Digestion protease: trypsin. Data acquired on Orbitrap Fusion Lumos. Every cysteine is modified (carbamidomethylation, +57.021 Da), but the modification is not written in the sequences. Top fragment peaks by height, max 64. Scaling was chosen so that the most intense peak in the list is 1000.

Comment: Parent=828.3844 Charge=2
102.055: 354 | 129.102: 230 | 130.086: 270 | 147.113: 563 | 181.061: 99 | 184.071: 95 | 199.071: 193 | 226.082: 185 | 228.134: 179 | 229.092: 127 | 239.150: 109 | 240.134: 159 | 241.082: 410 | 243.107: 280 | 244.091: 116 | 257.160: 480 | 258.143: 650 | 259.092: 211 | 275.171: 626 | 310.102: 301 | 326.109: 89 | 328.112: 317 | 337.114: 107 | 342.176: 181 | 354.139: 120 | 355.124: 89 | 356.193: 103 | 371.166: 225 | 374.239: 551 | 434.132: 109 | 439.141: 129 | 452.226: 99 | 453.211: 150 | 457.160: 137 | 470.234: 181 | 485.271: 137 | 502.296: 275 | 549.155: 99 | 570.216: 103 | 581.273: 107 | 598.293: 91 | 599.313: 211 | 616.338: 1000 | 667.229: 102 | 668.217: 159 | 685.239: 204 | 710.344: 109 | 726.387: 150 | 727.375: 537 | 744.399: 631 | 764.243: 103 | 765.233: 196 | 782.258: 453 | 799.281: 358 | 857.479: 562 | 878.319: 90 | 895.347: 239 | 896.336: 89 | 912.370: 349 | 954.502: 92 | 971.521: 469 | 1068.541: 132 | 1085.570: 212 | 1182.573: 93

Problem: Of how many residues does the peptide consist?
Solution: Residue count: 14.

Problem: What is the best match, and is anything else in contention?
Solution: [Gln->pyro-Glu]-QSEENNNLQNQVQK
Match probability: 0.99

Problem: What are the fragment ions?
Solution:
* 102.06 = imm. E
* 129.10 = y(1)-H2O
* 130.09 = y(1)-NH3
* 147.11 = y(1)
* 181.06 = b(2)-H2O
* 199.07 = b(2)
* 226.08 = int EN-H2O
* 228.13 = int NL
* 229.09 = int NN
* 241.08 = int EE-H2O
* 243.11 = int QN
* 244.09 = int EN
* 257.16 = y(2)-H2O
* 258.14 = y(2)-NH3
* 259.09 = int EE
* 275.17 = y(2)
* 310.10 = b(3)-H2O
* 328.11 = b(3)
* 342.18 = int NNL
* 356.19 = int NLQ
* 371.17 = int QNQ
* 374.24 = y(3)
* 439.14 = b(4)-H2O
* 457.16 = b(4)
* 470.23 = int NNLQ
* 485.27 = y(4)-NH3
* 502.30 = y(4)
* 599.31 = y(5)-NH3
* 616.34 = y(5)
* 667.23 = b(6)-H2O
* 668.22 = b(6)-NH3
* 685.24 = b(6)
* 727.38 = y(6)-NH3
* 744.40 = y(6)
* 782.26 = b(7)-NH3
* 799.28 = b(7)
* 857.48 = y(7)
* 895.35 = b(8)-NH3
* 912.37 = b(8)
* 954.50 = y(8)-NH3
* 971.52 = y(8)
* 1068.54 = y(9)-NH3
* 1085.57 = y(9)
* 1182.57 = y(10)-NH3